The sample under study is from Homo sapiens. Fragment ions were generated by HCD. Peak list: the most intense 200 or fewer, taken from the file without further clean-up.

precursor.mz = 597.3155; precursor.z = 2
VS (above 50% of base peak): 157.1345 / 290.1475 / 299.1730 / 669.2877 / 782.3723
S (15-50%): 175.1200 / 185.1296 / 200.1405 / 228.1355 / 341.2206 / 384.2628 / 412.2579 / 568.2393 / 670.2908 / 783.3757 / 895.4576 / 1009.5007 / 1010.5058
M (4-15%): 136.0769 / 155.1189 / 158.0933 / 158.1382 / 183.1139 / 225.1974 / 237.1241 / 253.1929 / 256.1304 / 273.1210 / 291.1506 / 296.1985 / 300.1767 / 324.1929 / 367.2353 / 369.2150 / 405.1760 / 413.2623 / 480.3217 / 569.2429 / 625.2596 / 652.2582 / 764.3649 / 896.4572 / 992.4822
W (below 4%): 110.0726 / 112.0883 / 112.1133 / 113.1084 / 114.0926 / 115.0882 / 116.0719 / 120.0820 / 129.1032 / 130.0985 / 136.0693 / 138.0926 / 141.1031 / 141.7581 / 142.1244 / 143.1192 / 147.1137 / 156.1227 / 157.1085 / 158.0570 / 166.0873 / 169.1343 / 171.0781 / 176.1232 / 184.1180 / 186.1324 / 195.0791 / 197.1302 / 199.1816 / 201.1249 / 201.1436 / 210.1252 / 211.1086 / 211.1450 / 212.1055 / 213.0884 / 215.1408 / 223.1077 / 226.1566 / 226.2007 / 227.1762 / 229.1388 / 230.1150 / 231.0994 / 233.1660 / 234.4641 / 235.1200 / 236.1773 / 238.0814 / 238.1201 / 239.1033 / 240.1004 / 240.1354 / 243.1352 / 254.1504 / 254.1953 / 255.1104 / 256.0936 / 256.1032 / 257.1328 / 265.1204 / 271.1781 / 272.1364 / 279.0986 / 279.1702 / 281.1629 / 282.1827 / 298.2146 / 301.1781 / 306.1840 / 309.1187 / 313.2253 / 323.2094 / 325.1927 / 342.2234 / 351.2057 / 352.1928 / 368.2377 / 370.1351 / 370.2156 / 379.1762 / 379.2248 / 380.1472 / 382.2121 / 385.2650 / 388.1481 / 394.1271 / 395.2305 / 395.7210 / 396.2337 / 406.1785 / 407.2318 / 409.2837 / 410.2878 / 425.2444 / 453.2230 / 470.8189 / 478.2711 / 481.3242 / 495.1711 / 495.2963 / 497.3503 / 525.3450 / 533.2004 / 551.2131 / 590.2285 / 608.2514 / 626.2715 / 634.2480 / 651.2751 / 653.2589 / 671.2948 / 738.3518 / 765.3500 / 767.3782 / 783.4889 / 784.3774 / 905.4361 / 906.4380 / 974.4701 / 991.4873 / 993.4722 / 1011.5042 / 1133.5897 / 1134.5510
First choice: AINLITYDDR - confident
PTMs: none
Molecular formula: C52H84N14O18
Theoretical neutral mass: 1192.6088 Da
Error: +6.4 ppm
Bonds covered: 8 of 9
Source protein: Probable ATP-dependent RNA helicase DDX6 (DDX6, P26196)
Location: 434-443
Observed mass: 1192.616 Da
Stretches of unproven order: A1-I2
Assigned peaks:
  112.0883 R-NH3 immonium
  136.0769 Y immonium
  157.1085 y1-H2O
  157.1345 a2
  158.0933 y1-NH3
  158.1382 a2 13C
  175.1200 y1
  176.1232 y1 13C
  185.1296 b2
  186.1324 b2 13C
  197.1302 internal IT-H2O
  199.1816 internal LI-CO
  200.1405 internal IN-CO
  201.1436 internal IN-CO 13C
  215.1408 internal IT
  227.1762 internal LI
  228.1355 internal IN
  229.1388 internal IN 13C
  237.1241 internal TY-CO
  265.1204 internal TY
  271.1781 a3
  272.1364 y2-H2O
  273.1210 y2-NH3
  279.0986 internal YD
  281.1629 b3-H2O
  290.1475 y2
  291.1506 y2 13C
  299.1730 b3
  300.1767 b3 13C
  301.1781 b3 13C2
  341.2206 internal INL
  342.2234 internal INL 13C
  380.1472 internal TYD
  384.2628 a4
  385.2650 a4 13C
  388.1481 y3-NH3
  394.1271 internal YDD
  395.2305 b4-NH3
  396.2337 b4-NH3 13C
  405.1760 y3
  406.1785 y3 13C
  412.2579 b4
  413.2623 b4 13C
  497.3503 a5
  525.3450 b5
  551.2131 y4-NH3
  568.2393 y4
  569.2429 y4 13C
  651.2751 y5-H2O
  652.2582 y5-NH3
  653.2589 y5-NH3 13C
  669.2877 y5
  670.2908 y5 13C
  671.2948 y5 13C2
  764.3649 y6-H2O
  765.3500 y6-NH3
  782.3723 y6
  783.3757 y6 13C
  784.3774 y6 13C2
  895.4576 y7
  896.4572 y7 13C
  991.4873 y8-H2O
  992.4822 y8-NH3
  1009.5007 y8
  1010.5058 y8 13C
  1011.5042 y8 13C2